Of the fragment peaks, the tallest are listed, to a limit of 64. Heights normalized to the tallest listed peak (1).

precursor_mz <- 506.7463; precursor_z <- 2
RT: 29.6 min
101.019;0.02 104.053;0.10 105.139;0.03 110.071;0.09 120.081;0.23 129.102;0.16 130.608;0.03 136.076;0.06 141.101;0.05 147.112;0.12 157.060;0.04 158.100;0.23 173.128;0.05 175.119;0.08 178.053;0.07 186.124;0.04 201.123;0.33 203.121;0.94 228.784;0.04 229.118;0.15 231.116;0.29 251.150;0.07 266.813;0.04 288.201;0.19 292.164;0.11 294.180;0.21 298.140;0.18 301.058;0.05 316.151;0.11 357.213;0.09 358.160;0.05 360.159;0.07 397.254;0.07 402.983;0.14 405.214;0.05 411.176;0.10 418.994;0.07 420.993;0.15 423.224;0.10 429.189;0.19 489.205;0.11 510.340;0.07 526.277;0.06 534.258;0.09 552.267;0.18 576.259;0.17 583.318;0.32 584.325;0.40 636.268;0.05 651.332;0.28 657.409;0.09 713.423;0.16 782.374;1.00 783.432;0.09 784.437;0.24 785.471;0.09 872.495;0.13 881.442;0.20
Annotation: 147.112: y(1) +K, 294.180: y(2) +F, 423.224: y(3) +E, 552.267: y(4) +E, 651.332: y(5) +V, 782.374: y(6) +M, 881.442: y(7) +V, 231.116: b(2) +MV, 129.102: y(1)-H2O, 405.214: y(3)-H2O, 534.258: y(4)-H2O, 203.121: a(2), 201.123: internal VE-CO, 229.118: internal VE, 358.160: internal VEE, 360.159: internal MVE, 104.053: M immonium, 120.081: F immonium
ID: MVMVEEFK (0.99)
Modifications: none
Elemental formula: C45H73N9O13S2
Calculated mass: 1011.4769 Da
Mass error: +1.1 ppm
Bonds covered: 7 of 7
Protein: Poly(A) polymerase alpha (PAPOLA, P51003)
Position in protein: 335-342
Species: Homo sapiens
Measured neutral mass: 1011.478 Da

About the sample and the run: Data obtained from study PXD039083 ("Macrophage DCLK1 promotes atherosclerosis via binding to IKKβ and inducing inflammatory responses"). The analysed material came from Homo sapiens. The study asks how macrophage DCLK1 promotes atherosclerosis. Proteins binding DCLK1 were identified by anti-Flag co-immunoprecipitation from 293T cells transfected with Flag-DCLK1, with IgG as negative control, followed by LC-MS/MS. Lysates of 293T cells transfected with Flag-DCLK1 were immunoprecipitated with anti-Flag antibody or control IgG on Protein A+G agarose; LC-MS/MS on Q Exactive Plus. Conditions of this sample: strain: HEK293T; material: cell lysate immunoprecipitate; genotype: Flag-DCLK1 overexpression; extract: co-immunoprecipitation. enzyme=trypsin. Fragmentation was carried out by HCD, with Q Exactive Plus as the instrument.